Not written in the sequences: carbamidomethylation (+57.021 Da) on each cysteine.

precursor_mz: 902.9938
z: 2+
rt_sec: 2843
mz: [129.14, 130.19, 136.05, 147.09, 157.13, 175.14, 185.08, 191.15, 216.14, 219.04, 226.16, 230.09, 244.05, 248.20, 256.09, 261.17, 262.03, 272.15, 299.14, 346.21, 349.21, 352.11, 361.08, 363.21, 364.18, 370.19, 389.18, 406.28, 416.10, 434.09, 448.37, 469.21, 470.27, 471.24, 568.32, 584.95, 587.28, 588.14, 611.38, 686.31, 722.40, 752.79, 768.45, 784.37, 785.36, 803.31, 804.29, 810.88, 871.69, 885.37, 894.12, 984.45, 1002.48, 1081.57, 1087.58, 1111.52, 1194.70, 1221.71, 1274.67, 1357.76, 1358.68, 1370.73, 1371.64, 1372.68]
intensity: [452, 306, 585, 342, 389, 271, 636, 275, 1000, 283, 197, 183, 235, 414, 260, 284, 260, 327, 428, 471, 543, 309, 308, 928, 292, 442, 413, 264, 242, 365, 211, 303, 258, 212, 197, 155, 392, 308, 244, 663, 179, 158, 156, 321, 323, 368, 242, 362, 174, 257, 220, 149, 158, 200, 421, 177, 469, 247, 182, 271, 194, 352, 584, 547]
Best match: AIAASGIPRDEIYVTTK
Confidence: 0.99
Other possibilities: none
Formula: C80H133N21O26; Theoretical neutral mass: 1803.9731 Da; Mass error: -0.0 ppm; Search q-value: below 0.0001; Protein: Aldo-keto reductase MSMEG_2407/MSMEI_2346 (MSMEG_2407, A0QV09); Location: 67-83; Organism: Mycolicibacterium smegmatis; Stretches of unproven order: A1-I2, A4-G6, P8-E11
Fragment annotation:
185.08  b2+
136.05  immonium Y
349.21  y3+
1194.70  b12+
129.14  y1-H2O+
248.20  y2+
157.13  a2+
810.88  y15++
147.09  y1+
1357.76  b13+
256.09  b3+
1221.71  y10+
611.38  y5+
894.12  parent-H2O++
471.24  b6+
448.37  y4+
1081.57  b11+
1358.68  b13+ 13C
230.09  y2-H2O+

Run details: The sample material stems from Mycolicibacterium smegmatis. Recorded for this sample: material: whole cells; medium: Middlebrook 7H9; time: mid-exponential phase (OD600 0.8); genotype: wild type. The proteins underwent trypsin digestion. Spectrometer: Orbitrap Fusion. Low-resolution MS/MS; allow 0.5 m/z on fragment masses.